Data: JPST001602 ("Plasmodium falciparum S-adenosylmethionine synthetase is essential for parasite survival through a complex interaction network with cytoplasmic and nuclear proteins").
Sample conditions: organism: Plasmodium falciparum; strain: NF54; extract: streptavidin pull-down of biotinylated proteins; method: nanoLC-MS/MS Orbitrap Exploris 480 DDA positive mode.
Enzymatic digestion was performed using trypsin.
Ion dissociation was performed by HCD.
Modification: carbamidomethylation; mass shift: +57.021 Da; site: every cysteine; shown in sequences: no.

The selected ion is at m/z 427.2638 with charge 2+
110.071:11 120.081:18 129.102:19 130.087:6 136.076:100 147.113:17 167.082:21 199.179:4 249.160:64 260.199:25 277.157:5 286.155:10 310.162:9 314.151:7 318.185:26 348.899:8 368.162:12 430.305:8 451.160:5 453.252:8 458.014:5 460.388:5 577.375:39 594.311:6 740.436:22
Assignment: LYFGIIK - 0.99
PTMs: none; Chemical formula: C44H68N8O9; Calculated mass: 852.5109 Da; Precursor mass error: +2.5 ppm; Bond coverage: 5 of 6; Measured neutral mass: 852.513 Da; Order not fixed by the main ion series: G4-I5
Matched peaks:
* 147.11 = y1
* 260.20 = y2
* 430.31 = y4
* 577.38 = y5
* 740.44 = y6
* 277.16 = b2
* 129.10 = y1-H2O
* 130.09 = y1-NH3
* 249.16 = a2
* 318.19 = internal FGI
* 368.16 = internal YFG
* 120.08 = Imm-F
* 136.08 = Imm-Y